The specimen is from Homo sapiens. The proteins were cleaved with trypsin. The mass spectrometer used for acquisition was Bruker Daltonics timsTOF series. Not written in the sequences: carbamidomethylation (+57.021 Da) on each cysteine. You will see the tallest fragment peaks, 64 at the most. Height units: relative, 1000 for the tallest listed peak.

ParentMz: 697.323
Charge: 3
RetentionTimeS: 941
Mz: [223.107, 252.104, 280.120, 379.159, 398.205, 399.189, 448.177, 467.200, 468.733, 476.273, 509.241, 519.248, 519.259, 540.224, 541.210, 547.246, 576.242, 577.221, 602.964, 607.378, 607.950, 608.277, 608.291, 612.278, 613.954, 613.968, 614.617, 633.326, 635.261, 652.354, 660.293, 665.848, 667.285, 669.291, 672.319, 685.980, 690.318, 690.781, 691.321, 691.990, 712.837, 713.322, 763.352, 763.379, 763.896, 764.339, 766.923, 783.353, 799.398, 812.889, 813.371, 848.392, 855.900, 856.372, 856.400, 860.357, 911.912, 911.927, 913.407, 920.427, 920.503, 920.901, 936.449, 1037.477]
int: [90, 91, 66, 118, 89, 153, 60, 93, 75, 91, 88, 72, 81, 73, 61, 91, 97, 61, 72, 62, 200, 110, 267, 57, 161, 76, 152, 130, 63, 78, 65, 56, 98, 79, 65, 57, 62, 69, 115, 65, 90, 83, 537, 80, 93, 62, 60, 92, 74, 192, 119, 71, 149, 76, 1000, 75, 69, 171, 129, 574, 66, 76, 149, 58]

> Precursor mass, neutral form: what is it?
It is 2088.947 Da, since (m/z − 1.00728) × 3 gives that value.

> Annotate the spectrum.
y4 = 476.273; y7 +EGH = 799.398; y8 +H = 936.449; y8++ = 468.733; y9++ +T = 519.259; y12++ +CQV = 712.837; y13++ +T = 763.352; y14++ +V = 812.889; y15++ +S = 856.400; y16++ +Q = 920.427; y16+++ = 613.954; b3 +SYQ = 379.159; y6-H2O = 652.354; y16-NH3++ = 911.927; b4-H2O = 448.177; b5-H2O = 547.246; a2 = 223.107; precursor-H2O+++ = 691.321

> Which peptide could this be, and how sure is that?
SYQSVTCQVTHEGHTVEK
Probability correct: 0.99
Other possibilities: -